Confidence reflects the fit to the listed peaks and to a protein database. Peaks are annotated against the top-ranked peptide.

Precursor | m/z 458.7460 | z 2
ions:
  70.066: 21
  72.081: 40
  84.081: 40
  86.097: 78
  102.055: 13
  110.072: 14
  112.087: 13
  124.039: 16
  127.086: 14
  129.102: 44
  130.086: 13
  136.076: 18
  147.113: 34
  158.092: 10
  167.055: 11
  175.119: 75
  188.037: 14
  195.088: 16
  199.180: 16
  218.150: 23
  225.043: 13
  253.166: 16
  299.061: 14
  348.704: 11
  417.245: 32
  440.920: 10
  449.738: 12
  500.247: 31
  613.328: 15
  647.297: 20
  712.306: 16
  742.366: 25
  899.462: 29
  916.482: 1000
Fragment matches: no ion series assigned
Peptide call: no reliable match
Precursor neutral mass: 915.477 Da

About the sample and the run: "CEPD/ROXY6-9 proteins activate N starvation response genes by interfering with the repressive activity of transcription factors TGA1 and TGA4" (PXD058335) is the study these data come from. The sample material stems from Arabidopsis thaliana. Recorded for this sample: strain: Col-0; material: root; treatment: biotin 150 µM, 1 h; extract: streptavidin pull-down of biotinylated proteins. The digest was prepared with trypsin. Source instrument: Q Exactive HF. Fragments with a clear isotope pattern were recalculated as singly charged ions.